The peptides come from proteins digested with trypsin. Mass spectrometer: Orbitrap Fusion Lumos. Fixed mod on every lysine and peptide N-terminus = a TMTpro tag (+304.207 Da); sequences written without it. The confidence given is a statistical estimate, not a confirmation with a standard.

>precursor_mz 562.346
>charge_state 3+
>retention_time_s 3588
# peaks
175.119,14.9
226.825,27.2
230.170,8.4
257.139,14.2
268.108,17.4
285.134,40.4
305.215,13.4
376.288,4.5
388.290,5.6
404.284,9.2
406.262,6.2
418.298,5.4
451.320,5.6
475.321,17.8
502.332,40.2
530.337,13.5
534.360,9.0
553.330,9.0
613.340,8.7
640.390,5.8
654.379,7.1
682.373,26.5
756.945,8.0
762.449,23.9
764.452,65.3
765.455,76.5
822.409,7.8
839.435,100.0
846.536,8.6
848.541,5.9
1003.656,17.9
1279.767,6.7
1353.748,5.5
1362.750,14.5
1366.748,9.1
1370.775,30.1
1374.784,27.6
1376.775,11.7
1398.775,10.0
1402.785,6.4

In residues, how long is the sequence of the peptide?
Peptide length = 9 residues.

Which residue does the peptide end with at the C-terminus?
Arginine, R.

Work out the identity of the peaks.
y1+: 175.119
tag ion: 305.215
b1+: 406.262
y6++: 502.332
b2+: 553.330
y8++: 640.390
a3+: 654.379
b3+: 682.373
y6+: 1003.656
y8+: 1279.767

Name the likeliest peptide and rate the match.
TFQ(+0.98)PSVLKR (95%)

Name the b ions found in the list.
b1, b2 and b3.

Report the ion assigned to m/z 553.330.
The peak at m/z 553.330 is assigned to b2+, which represents the first 2 residues (TF), charge 1+.

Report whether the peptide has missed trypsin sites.
The enzyme failed to cut after K8, giving a count of 1.

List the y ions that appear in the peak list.
y1, y6 and y8.